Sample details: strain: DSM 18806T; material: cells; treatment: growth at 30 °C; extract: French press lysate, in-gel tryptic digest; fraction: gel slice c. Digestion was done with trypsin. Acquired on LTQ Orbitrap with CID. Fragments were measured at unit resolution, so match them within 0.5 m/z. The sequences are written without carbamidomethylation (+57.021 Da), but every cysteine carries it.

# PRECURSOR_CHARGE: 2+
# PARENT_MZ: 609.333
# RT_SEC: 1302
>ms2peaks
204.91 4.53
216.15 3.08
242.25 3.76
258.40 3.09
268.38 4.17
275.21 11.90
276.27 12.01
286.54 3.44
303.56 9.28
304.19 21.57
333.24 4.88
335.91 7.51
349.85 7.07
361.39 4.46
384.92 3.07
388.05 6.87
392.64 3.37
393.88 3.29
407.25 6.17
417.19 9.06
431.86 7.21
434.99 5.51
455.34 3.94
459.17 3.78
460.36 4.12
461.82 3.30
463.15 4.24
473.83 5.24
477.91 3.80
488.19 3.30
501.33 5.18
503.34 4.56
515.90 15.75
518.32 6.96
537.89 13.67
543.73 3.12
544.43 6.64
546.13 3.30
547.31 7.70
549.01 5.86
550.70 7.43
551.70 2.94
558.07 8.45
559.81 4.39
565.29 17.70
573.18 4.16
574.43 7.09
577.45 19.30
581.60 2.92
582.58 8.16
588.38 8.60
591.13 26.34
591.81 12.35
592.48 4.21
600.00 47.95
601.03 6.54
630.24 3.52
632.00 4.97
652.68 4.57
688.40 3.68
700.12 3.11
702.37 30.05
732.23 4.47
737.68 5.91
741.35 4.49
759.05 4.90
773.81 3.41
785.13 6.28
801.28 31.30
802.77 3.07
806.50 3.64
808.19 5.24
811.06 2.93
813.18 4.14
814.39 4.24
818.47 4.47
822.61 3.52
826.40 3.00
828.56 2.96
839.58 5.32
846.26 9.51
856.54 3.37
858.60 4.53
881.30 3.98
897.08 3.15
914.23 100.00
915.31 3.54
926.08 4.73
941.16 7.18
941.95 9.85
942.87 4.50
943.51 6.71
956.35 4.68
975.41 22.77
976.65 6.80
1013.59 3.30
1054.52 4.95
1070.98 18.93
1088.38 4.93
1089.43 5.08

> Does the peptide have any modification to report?
Yes, the peptide bears oxidation on M1.

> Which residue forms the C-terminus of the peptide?
It is lysine (K).

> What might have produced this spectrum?
M(ox)GVLVNEAIQK, firm, 99%

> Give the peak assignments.
b2 (204.91), y2 (275.21), a3 (276.27), b3 (304.19), b4 (417.19), y4 (459.17), y5 (588.38), precursor-18^2 (600.00), b6 (630.24), y6 (702.37), b7-18 (741.35), y7 (801.28), y8 (914.23), y8+i (915.31), b9 (943.51), y9 (1013.59), b10-17 (1054.52)

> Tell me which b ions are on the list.
b2, b3, b4, b6 and b9.

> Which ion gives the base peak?
Identity of m/z 914.23: y8 - the last 8 residues (LVNEAIQK), charge 1+.

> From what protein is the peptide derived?
Phosphate-specific transport system accessory protein PhoU (C8U37_106143, A0A2T5IMG2), residues 19 to 29.